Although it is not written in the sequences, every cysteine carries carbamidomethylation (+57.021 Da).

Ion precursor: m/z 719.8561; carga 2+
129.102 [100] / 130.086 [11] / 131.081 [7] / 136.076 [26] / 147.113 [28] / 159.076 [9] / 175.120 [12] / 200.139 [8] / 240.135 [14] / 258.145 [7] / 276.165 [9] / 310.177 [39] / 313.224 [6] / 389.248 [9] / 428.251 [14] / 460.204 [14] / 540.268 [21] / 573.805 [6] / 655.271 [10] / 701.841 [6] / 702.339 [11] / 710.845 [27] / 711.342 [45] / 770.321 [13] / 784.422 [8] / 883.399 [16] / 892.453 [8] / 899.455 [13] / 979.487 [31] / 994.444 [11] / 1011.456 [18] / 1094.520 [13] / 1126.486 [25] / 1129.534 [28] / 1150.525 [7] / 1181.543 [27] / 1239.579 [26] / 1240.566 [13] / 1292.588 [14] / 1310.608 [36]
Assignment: KALDQLDDTEYK
Conf.: 99%
Elemental formula: C62H99N15O24 | Explained intensity: 71% | Bond coverage: 10 of 11 | Taxon: Scophthalmus maximus | Order not shown by the fragments: T9-E10
Ion assignments:
147.113	y1
310.177	y2
540.268	y4
770.321	y6
883.399	y7
1011.456	y8
1126.486	y9
1239.579	y10
1310.608	y11
200.139	b2
313.224	b3
428.251	b4
784.422	b7
899.455	b8
1129.534	b10
1292.588	b11
129.102	y1-H2O
130.086	y1-NH3
994.444	y8-NH3
710.845	p-H2O^2
711.342	p-NH3^2
136.076	immonium Y

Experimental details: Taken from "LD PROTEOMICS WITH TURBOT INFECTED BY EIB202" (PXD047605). The biological source of the sample is Scophthalmus maximus. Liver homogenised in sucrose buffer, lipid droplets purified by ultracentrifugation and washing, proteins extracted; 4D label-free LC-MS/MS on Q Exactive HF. Sample details: material: liver lipid droplets; time: 48 hours post-injection; treatment: PBS injection (control). Digestion: trypsin. How were the spectra acquired? On Q Exactive HF, using HCD.